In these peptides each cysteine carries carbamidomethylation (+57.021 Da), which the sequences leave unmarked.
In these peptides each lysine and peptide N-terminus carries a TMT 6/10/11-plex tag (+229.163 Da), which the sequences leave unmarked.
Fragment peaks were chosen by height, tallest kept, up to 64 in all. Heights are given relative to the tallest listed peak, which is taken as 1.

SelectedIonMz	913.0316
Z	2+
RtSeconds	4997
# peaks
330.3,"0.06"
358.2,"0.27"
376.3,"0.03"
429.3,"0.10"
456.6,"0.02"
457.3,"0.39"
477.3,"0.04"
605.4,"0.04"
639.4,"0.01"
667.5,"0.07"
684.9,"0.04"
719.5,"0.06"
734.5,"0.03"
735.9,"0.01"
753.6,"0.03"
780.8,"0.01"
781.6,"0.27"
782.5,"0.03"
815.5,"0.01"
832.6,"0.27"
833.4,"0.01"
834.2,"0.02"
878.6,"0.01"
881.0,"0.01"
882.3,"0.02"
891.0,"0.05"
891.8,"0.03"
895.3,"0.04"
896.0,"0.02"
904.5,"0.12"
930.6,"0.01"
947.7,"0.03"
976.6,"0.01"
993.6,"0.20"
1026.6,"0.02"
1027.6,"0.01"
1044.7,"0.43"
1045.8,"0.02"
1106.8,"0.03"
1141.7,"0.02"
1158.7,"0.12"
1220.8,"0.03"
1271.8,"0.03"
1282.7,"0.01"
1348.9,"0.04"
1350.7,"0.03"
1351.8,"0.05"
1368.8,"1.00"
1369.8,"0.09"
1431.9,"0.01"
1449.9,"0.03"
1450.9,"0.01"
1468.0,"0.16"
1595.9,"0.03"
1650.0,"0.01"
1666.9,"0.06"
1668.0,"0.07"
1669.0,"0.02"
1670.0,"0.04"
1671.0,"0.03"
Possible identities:
  QVPLNPDLNQTK (confidence 99%)
Elemental formula: C75[13C]8H139N19[15N]2O24
Error: -1.3 ppm
Cleavages seen: 11 of 11
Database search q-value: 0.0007
From protein: Polycomb protein SUZ12 (SUZ12, Q15022)
Order not shown by the fragments: none
Assigned peaks:
376.3  y1
477.3  y2
605.4  y3
719.5  y4
832.6  y5
947.7  y6
1044.7  y7
1158.7  y8
1271.8  y9
1368.8  y10
684.9  y10++
1468.0  y11
734.5  y11++
358.2  b1
457.3  b2
667.5  b4
781.6  b5
878.6  b6
993.6  b7
1106.8  b8
1220.8  b9
1348.9  b10
1026.6  y7-H2O
1350.7  y10-H2O
1351.8  y10-NH3
976.6  b7-NH3
1431.9  b11-H2O
330.3  a1
429.3  a2
753.6  a5
782.5  b5 M+1
833.4  y5 M+1
1045.8  y7 M+1
1369.8  y10 M+1

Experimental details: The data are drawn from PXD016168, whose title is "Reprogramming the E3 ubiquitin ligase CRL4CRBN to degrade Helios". Derived from Homo sapiens. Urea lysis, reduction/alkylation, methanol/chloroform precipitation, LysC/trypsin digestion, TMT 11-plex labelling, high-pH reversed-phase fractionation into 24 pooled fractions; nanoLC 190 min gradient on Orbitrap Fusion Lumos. Sample conditions: run type: fraction series; strain: Jurkat; material: cells; health: T-cell acute lymphoblastic leukemia cell line; time: 4 hours; tmt channels: vehicle (DMSO) x3, ALV1 1 µM, ALV2 1 µM; fraction: 15. Protease used: trypsin. For these measurements the instrument was Orbitrap Fusion Lumos and fragmentation was done by CID. Expect fragment mass errors of up to 0.5 m/z.